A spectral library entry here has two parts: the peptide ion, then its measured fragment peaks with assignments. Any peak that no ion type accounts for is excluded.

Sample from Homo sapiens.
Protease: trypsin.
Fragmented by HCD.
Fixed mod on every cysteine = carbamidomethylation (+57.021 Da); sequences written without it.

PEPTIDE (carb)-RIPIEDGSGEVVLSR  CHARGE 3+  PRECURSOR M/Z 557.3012
175.119   100 = y1
474.303   65 = y4
573.372   49 = y5
523.336   39 = b4
375.237   37 = y3
313.198   30 = b2
759.438   28 = y7
262.150   25 = y2
652.378   19 = b5
200.114   17 = b1
702.413   15 = y6
158.093   15 = y1-NH3
245.125   14 = y2-NH3
767.410   14 = b6
824.417   13 = b7
1097.518   12 = b10
Confidence in the match: confident

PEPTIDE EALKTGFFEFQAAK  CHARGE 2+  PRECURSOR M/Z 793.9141
129.102   100 = y1-H2O
1145.558   58 = y10
201.086   37 = b2
1044.509   35 = y9
785.412   30 = precursor-NH3^2+
784.907   27 = precursor-H2O^2+
120.081   22 = imm. F
242.185   20 = int(LK)
637.332   19 = y11^2+
147.112   13 = y1
218.149   13 = y2
564.315   12 = y5
289.185   12 = y3
1273.647   11 = y11
101.071   10 = imm. Q
840.418   10 = y7
314.172   10 = b3
693.871   8 = y12^2+
987.480   8 = y8
183.075   8 = b2-H2O
543.322   8 = b5
417.246   8 = y4
525.302   8 = b5-H2O
173.092   7 = a2
130.086   7 = y1-NH3
201.123   7 = y2-NH3
1127.541   7 = y10-H2O
185.127   7 = int(AL)
442.266   6 = b4
693.351   5 = y6
1023.503   5 = b9
276.133   5 = int(FQ)
Confidence in the match: confident

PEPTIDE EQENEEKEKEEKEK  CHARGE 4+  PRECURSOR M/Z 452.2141
129.102   100 = y1-H2O
240.098   94 = b2-H2O
473.903   74 = y11^3+
102.055   66 = a1
517.254   45 = y12^3+ 13C
258.144   38 = y2-H2O
516.917   37 = y12^3+
147.113   29 = y1
588.808   26 = y9^2+
241.081   23 = b2-NH3
579.802   23 = y9-H2O^2+
447.963   22 = precursor-NH3^4+
448.211   20 = precursor-NH3^4+ 13C
524.287   19 = y8^2+
644.321   19 = y5-H2O
653.327   18 = y10^2+
130.086   18 = y1-NH3
395.718   14 = y6^2+
404.251   14 = y3
322.665   13 = y5-H2O^2+
533.292   12 = y4
662.334   12 = y5
392.871   10 = y9^3+
349.862   9 = y8^3+
Confidence in the match: confident